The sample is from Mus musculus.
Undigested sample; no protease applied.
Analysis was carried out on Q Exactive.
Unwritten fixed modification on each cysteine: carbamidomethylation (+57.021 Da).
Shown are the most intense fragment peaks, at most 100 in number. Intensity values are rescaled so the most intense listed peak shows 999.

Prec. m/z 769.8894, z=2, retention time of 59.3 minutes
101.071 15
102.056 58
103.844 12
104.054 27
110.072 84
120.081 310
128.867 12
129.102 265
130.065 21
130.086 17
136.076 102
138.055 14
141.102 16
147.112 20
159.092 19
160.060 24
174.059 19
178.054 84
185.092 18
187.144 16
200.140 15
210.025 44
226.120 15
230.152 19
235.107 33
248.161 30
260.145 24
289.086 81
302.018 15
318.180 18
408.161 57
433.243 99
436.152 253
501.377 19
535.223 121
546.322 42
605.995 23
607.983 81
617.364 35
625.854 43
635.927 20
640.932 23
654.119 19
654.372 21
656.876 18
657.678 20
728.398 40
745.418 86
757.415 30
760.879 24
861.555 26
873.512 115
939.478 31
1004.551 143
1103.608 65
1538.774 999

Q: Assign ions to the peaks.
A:
y1: 147.112
y2: 248.161
y5: 433.243
y6: 546.322
y7: 617.364
y8: 745.418
y9: 873.512
y10: 1004.551
y11: 1103.608
y12^2+: 625.854
b1: 174.059
b2: 289.086
b3: 436.152
b4: 535.223
y1-H2O: 129.102
y1-NH3: 130.086
y2-H2O: 230.152
y8-NH3: 728.398
a3: 408.161
p-H2O^2+: 760.879
p: 1538.774
imm Q: 101.071
imm M: 104.054
imm F: 120.081

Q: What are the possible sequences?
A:
* (ac)-MDFVMKQALGGATK (almost certain, 99%)

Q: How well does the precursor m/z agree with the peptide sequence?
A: The calculated value is m/z 769.8889, and the resulting error is +0.6 ppm.

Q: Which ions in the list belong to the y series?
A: y1, y2, y5, y6, y7, y8, y9, y10, y11 and y12.

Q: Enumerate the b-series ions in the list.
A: b1, b2, b3 and b4.